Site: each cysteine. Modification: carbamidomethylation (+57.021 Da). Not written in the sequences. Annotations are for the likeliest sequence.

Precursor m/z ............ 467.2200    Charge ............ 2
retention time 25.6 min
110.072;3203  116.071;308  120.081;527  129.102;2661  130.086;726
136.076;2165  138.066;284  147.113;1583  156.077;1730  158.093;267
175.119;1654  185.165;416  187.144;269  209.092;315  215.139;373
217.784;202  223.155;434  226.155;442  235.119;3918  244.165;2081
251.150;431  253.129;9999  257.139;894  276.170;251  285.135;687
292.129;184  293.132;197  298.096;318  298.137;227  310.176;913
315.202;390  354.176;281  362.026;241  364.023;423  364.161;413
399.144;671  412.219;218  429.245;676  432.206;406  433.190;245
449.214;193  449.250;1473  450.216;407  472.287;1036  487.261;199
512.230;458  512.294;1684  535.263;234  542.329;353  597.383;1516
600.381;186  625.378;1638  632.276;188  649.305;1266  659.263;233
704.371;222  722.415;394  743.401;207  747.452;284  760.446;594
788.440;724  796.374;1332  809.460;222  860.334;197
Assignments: [(110.07, "imm. H"), (175.12, "y(1)"), (796.37, "y(6)"), (649.31, "y(5)"), (257.14, "a(2)"), (285.14, "b(2)"), (120.08, "imm. F"), (158.09, "y(1)-NH3"), (535.26, "y(4)"), (632.28, "y(5)-NH3")]
ID: HFNSSWR
Estimated confidence: strong, 95%
Modified residues: none; Molecular formula: C42H56N14O11; Matched intensity: 18%; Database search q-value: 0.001; Taxon: Phaffia rhodozyma; Precursor neutral mass: 932.425 Da; Residues whose order the peaks leave open: S4-W6

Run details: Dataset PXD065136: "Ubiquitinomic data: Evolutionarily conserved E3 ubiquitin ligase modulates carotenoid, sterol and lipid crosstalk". Source organism: Phaffia rhodozyma. Conditions of this sample: strain: CBS 6938; genotype: wild type; material: cells; time: 12 h culture; extract: K-ε-GG ubiquitin remnant peptide enrichment. Digest: trypsin. For these measurements the instrument was Q Exactive HF-X and fragmentation was done by HCD.